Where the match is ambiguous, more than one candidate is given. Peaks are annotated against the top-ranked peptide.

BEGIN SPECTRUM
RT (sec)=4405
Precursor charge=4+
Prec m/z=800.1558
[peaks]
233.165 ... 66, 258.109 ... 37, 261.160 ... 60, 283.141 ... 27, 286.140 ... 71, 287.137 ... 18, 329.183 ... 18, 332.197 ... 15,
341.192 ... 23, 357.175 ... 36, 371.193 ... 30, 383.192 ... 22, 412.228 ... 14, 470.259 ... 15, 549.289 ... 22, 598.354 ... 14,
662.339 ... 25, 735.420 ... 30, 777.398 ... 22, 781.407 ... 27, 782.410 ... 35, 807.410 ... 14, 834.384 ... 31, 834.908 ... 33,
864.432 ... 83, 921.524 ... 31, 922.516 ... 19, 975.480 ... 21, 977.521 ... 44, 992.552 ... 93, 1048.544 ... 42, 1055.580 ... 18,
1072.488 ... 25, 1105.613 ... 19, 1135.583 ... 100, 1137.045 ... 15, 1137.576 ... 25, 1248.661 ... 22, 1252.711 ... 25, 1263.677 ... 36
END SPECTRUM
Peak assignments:
| m/z | ion |
|---|---|
| 341.192 | y2 +H(cam)K |
| 412.228 | y3 +A |
| 549.289 | y4 +H |
| 777.398 | y6 +DL |
| 864.432 | y7 +S |
| 977.521 | y8 +L |
| 1048.544 | y9 +A |
| 1135.583 | y10 +S |
| 1248.661 | y11 +L |
| 598.354 | b6 |
| 975.480 | b19(2+) |
| 258.109 | int(ADA) |
| 283.141 | int(PNA) |
| 286.140 | int(VAD) |
| 329.183 | int(LTN) |
| 357.175 | int(VADA) |
| 371.193 | int(ADAL) |
Assignment: KVADALTNAVAHVDDM(ox)PNALSALSDLHAH(cam)K (0.30)

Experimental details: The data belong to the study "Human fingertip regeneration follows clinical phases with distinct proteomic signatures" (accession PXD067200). The sample under study is from Homo sapiens. The sample: material: wound fluid; clinical group: fingertip amputation wound; treatment: silicone finger cap. The peptides come from proteins digested with trypsin. Acquisition was done on Q Exactive HF.